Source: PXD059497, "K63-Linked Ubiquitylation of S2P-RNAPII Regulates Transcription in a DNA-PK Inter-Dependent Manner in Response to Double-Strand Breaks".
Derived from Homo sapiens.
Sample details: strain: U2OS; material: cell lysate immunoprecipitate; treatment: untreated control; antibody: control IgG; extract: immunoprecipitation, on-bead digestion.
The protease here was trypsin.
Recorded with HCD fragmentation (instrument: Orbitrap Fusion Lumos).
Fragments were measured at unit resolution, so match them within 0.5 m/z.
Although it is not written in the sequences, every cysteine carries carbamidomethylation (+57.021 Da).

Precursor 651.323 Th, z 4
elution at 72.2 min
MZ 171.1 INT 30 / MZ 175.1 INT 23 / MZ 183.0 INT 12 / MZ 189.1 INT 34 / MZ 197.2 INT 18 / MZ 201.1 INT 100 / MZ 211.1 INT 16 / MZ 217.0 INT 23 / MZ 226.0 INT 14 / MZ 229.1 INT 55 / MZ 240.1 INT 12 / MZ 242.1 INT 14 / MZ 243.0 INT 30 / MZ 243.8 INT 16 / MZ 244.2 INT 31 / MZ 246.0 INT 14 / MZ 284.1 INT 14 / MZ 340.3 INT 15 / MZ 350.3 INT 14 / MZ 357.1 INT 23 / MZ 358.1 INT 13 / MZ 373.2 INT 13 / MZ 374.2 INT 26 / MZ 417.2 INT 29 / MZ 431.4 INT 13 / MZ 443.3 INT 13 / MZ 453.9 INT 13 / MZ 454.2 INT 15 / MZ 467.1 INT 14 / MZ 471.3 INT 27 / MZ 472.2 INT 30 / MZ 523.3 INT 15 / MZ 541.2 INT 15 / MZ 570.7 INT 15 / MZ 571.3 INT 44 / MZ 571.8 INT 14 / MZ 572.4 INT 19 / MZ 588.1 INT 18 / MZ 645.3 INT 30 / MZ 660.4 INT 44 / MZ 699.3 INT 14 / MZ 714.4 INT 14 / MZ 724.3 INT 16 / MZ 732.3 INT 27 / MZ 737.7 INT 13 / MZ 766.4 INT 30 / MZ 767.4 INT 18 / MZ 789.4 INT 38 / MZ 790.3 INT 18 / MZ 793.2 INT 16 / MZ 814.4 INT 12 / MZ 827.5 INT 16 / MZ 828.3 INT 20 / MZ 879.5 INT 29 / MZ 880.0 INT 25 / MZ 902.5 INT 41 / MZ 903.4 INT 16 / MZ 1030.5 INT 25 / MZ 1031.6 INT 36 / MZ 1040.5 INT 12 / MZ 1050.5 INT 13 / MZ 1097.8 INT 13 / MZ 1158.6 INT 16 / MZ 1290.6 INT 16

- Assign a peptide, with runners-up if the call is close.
  INNEIDQLMNQMQQIETQQRK (confidence 0.99)

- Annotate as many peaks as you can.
  211.1 b2-NH3, 431.4 y3, 454.2 b4-NH3, 471.3 b4, 645.3 y10 2+, 660.4 y5, 699.3 b6, 766.4 y12 2+, 789.4 y6, 790.3 y6 iso1, 879.5 y14-H2O 2+, 902.5 y7, 903.4 y7 iso1, 1030.5 y8, 1158.6 y9

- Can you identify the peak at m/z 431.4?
  You are looking at y3 at m/z 431.4, which corresponds to the last 3 residues (QRK), charge 1+.

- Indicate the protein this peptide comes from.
  Structural maintenance of chromosomes protein 3 (SMC3, Q9UQE7), residues 707 to 727.

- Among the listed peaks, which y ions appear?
  y3, y5, y6, y7, y8, y9, y10 and y12.

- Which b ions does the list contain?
  b4 and b6.